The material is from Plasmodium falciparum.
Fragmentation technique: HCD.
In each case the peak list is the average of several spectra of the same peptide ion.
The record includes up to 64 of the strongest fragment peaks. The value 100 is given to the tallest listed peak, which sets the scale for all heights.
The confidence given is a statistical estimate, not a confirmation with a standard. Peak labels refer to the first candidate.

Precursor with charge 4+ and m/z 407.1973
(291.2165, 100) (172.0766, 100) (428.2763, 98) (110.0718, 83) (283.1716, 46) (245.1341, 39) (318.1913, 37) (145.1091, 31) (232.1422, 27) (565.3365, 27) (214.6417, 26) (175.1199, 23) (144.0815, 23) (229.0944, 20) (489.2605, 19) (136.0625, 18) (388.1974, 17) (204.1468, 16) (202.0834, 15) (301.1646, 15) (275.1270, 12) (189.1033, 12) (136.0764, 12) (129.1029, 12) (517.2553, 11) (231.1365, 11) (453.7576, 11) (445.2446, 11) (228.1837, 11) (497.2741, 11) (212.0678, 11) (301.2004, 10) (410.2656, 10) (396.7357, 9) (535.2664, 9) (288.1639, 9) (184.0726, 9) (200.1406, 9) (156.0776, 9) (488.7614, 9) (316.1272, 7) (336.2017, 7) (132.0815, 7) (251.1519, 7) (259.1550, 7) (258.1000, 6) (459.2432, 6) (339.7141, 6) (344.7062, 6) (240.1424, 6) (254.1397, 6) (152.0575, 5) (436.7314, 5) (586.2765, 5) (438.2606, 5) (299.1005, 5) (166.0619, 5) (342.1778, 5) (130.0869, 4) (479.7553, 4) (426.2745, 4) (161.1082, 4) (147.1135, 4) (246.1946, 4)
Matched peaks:
* 291.2165 = y1
* 428.2763 = y2
* 110.0718 = Imm-H
* 283.1716 = y3++
* 145.1091 = tag ion
* 232.1422 = b1
* 565.3365 = y3
* 214.6417 = y2++
* 229.0944 = int NN
* 388.1974 = b3-H3PO4
* 204.1468 = a1
* 202.0834 = int SN
* 301.1646 = b2-H3PO4
* 275.1270 = int HH
* 453.7576 = y6++
* 445.2446 = y6-NH3++
* 497.2741 = y7++
* 410.2656 = y2-H2O
* 396.7357 = y5++
* 535.2664 = b4-H3PO4
* 184.0726 = int SN-H2O
* 488.7614 = y7-NH3++
* 316.1272 = int SNN
* 251.1519 = int IH
* 339.7141 = y4++
* 342.1778 = int NNI
ID: [+144.1021]-SS[+79.9663]SFSNNIHHK[+144.1021]
ID confidence: leaning
Not ruled out: [+144.1021]-SSS[+79.9663]FSNNIHHK[+144.1021] [doubtful]
The site of the modification is ambiguous.